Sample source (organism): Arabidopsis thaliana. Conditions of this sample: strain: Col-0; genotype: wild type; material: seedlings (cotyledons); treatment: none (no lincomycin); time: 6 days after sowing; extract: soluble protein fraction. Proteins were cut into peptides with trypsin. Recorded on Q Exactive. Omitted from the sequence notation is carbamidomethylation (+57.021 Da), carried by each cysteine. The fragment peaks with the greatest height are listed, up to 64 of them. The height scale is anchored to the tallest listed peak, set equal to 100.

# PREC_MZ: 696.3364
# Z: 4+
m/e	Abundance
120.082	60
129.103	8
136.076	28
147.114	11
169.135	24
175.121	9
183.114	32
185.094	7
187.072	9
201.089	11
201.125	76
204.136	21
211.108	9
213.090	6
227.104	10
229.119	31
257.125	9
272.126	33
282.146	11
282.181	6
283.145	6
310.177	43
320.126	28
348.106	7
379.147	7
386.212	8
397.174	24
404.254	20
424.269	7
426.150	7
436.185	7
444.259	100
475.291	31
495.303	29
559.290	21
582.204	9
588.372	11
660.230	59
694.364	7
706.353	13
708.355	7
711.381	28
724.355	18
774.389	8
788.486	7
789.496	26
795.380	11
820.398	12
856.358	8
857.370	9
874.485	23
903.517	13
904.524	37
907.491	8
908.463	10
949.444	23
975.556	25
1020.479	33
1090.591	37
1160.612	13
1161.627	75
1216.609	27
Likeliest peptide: GAQQVNLPVPEGCTDPVAENFDPTAR
Assignment confidence: 90%
Modified residues: only the fixed ones; Molecular formula: C118H184N34O42S; Monoisotopic mass: 2781.3028 Da; Matched intensity: 31%; Backbone bonds with an ion: 11 of 25; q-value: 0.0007; Protein match: Ribulose bisphosphate carboxylase/oxygenase activase, chloroplastic (RCA, P10896); Protein's organism: Arabidopsis thaliana; Precursor neutral mass: 2781.316 Da; Residues the ladder does not order: G1-Q3, Q4-L7, P8-V9, P10-D15, P16-V17, P23-A25
Peak assignments: {"175.121": "y1", "444.259": "y4", "559.290": "y5", "706.353": "y6", "820.398": "y7", "949.444": "y8", "1020.479": "y9", "1216.609": "y11", "257.125": "b3", "711.381": "b7", "907.491": "b9", "694.364": "b7-NH3", "660.230": "int(PEGCTD)", "120.082": "immonium F"}